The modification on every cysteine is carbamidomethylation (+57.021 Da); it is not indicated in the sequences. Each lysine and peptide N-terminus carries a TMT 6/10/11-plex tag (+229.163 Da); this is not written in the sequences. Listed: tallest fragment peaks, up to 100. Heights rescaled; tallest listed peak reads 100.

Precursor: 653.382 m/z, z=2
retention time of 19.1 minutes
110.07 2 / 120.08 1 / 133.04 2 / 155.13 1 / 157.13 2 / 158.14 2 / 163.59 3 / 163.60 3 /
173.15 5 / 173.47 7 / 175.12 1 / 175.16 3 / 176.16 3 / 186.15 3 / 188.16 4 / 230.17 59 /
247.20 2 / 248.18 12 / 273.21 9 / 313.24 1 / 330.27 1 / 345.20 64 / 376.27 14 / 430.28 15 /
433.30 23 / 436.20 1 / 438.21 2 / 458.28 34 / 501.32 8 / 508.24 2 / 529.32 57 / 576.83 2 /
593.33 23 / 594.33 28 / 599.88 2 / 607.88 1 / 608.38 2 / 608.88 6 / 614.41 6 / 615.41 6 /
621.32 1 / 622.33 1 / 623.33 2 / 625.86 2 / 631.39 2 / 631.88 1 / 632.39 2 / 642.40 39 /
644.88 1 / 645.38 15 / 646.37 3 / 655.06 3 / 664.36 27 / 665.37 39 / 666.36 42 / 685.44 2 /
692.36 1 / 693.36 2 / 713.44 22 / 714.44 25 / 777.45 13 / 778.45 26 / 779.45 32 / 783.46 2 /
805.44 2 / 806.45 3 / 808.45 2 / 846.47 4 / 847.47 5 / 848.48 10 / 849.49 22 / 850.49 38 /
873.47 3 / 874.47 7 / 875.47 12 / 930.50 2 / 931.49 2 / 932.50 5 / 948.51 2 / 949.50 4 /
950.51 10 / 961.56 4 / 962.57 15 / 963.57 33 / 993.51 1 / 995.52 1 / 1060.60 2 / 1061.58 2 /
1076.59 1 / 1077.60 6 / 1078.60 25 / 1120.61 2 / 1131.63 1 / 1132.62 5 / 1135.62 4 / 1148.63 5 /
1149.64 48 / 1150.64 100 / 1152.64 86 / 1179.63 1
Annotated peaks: 376.27: y(1), 433.30: y(2), 593.33: y(3), 664.36: y(4), 777.45: y(5), 848.48: y(6), 961.56: y(7), 345.20: b(1), 458.28: b(2), 529.32: b(3), 642.40: b(4), 713.44: b(5), 873.47: b(6), 430.28: a(2), 501.32: a(3), 614.41: a(4), 685.44: a(5), 133.04: imm. C(cam), 230.17: cleaved tag
Top hit: DLALACGK, 99%
PTMs: only the fixed ones | Calculated monoisotopic mass: 1304.7528 Da | Intensity explained: 35% | Cleavages seen: 7 of 7 | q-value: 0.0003 | From protein: Isocitrate dehydrogenase [NADP] (CTHT_0046180, G0S9K2) | Residues: 444-451 | Precursor neutral mass: 1304.749 Da | Order taken from the database: none

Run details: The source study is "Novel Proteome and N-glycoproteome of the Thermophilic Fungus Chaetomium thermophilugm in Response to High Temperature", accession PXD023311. Organism of origin: Thermochaetoides thermophila. Recorded for this sample: strain: CGMCC 3.17990; material: mycelium; medium: CCM medium; time: 3 days growth; temperature: 30, 50 and 55 °C mixed in one TMT set; fraction: 7. Digestion of the proteins employed trypsin. Recorded with HCD fragmentation (instrument: Q Exactive Plus).